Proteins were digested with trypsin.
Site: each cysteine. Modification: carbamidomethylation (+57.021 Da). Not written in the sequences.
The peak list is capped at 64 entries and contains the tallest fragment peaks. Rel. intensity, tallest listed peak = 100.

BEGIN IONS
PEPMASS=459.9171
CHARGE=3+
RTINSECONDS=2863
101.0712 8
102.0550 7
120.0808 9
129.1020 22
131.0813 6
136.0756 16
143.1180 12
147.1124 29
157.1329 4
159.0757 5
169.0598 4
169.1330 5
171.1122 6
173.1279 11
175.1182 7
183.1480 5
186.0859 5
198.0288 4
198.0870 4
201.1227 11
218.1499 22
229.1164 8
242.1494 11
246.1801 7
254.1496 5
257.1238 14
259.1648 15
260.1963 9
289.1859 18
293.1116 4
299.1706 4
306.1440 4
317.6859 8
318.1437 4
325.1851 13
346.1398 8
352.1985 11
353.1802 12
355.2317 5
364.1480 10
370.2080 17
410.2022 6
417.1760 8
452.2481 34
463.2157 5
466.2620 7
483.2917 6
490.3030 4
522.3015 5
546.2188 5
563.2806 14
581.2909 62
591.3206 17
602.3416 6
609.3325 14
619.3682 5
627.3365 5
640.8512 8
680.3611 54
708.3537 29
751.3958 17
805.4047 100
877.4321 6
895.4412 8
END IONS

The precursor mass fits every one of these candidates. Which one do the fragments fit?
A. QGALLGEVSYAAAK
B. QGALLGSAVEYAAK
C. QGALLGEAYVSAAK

B

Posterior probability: 0.99
Fragment matches: y5 581.2909; y6 680.3611; y4 452.2481; y1 147.1124; y1-H2O 129.1020; y2 218.1499; y3 289.1859; b4 370.2080; y7 751.3958; immonium Y 136.0756; y5-H2O 563.2806; b3 257.1238; b7-H2O 609.3325; b4-NH3 353.1802; int LG-CO 143.1180; b4-H2O 352.1985; y2-NH3 201.1227; int GAL 242.1494; int EYA 364.1480; int EYA-H2O 346.1398; a1 101.0712; int VE 229.1164; y9 895.4412; b5-NH3 466.2620; immonium E 102.0550; int LG 171.1122; int SA-CO 131.0813; y9-H2O 877.4321; b5 483.2917; int SA 159.0757; b7 627.3365; int AVEY 463.2157; b6-H2O 522.3015; int GALL 355.2317; b2 186.0859; b2-NH3 169.0598; int EY 293.1116; int YAA 306.1440